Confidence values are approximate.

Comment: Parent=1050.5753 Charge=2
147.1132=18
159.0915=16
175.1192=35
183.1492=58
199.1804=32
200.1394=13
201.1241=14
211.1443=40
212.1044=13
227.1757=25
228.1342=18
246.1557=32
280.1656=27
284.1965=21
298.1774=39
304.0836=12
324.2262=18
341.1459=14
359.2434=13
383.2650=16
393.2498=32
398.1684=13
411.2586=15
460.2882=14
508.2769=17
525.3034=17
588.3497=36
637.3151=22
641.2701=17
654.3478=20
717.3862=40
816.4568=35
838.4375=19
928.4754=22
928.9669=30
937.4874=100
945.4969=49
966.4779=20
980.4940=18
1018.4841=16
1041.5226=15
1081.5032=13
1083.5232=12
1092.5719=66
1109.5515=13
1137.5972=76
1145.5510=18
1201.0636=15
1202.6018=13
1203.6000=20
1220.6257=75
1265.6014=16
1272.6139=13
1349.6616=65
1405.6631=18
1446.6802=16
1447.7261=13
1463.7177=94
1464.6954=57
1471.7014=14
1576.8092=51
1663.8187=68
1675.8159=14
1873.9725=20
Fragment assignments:
mz,ion
175.1192,y1
246.1557,y2
359.2434,y3
460.2882,y4
588.3497,y5
717.3862,y6
816.4568,y7
945.4969,y8
1092.5719,y9
1220.6257,y10
1349.6616,y11
1463.7177,y12
1576.8092,y13
1663.8187,y14
1873.9725,y16
937.4874,y16^2+
227.1757,b2
324.2262,b3
928.4754,y8-NH3
1202.6018,y10-H2O
1203.6000,y10-NH3
1446.6802,y12-NH3
928.9669,y16-NH3^2+
199.1804,a2
183.1492,internal LP-CO
200.1394,internal LN-CO
201.1241,internal LS
211.1443,internal LP
228.1342,internal LN
280.1656,internal PLS-H2O
298.1774,internal PLS
411.2586,internal LPLS
525.3034,internal PLSLN
654.3478,internal PLSLNE
Match: LLPLSLNEQFEVEQTIAR (99%)
Modified residues: none
Elemental formula: C94H154N24O30
Theoretical neutral mass: 2099.1263 Da
Precursor mass error: +4.7 ppm
Share of listed intensity explained: 68%
Cleavages seen: 16 of 17
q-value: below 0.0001
Measured neutral mass: 2099.136 Da

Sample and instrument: The sample was prepared from Maribacter sp. MAR_2009_72. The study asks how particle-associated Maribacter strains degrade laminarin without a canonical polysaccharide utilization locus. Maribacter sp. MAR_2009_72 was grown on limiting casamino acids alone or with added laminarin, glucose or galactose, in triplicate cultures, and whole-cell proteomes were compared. Proteins were digested with trypsin. The spectra come from Q Exactive HF, and fragmentation was by HCD.